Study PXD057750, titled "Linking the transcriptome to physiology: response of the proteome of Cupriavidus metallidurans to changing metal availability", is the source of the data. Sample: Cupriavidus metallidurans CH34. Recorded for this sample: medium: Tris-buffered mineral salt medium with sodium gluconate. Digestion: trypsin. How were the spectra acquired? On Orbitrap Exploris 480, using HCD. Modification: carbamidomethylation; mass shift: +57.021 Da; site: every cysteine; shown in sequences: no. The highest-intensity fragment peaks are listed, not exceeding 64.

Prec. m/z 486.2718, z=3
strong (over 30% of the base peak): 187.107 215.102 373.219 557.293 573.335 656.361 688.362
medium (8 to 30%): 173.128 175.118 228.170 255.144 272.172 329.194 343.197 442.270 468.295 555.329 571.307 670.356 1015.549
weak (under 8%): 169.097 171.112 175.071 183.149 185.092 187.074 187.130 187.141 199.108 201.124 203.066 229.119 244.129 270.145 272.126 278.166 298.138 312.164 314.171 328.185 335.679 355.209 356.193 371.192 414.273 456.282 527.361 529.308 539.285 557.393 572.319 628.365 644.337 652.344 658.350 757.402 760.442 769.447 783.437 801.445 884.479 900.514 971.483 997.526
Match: DVVKDVLDSLTPR (prob. 99%)
Molecular formula: C63H109N17O22
Error: +0.2 ppm
Backbone bonds with an ion: 10 of 12
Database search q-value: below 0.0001
Protein: RNA polymerase sigma factor RpoD (rpoD1, Q1LK43)
Organism: Cupriavidus metallidurans
Observed mass: 1455.794 Da
What each peak is: 187.11 -> a2 | 688.36 -> y6 | 373.22 -> y3 | 573.34 -> y5 | 656.36 -> b6 | 215.10 -> b2 | 557.29 -> b5 | 272.17 -> y2 | 255.14 -> y2-NH3 | 670.36 -> y6-H2O | 175.12 -> y1 | 343.20 -> int VKD | 173.13 -> int SL-CO | 442.27 -> b4 | 555.33 -> y5-H2O | 1015.55 -> y9 | 468.30 -> y4-H2O | 228.17 -> int VK | 244.13 -> int KD | 539.29 -> b5-H2O | 997.53 -> y9-H2O | 201.12 -> int SL | 628.37 -> a6 | 801.45 -> y7 | 414.27 -> a4 | 783.44 -> y7-H2O | 314.17 -> b3 | 572.32 -> y10^2 | 175.07 -> int DS-CO | 456.28 -> int KDVL | 278.17 -> y5-H2O^2 | 900.51 -> y8 | 884.48 -> b8 | 769.45 -> b7 | 356.19 -> y3-NH3 | 229.12 -> int LD | 203.07 -> int DS | 171.11 -> int TP-CO | 270.15 -> b5-H2O^2 | 355.21 -> y3-H2O | 328.19 -> int DVL | 335.68 -> y6-H2O^2 | 199.11 -> int TP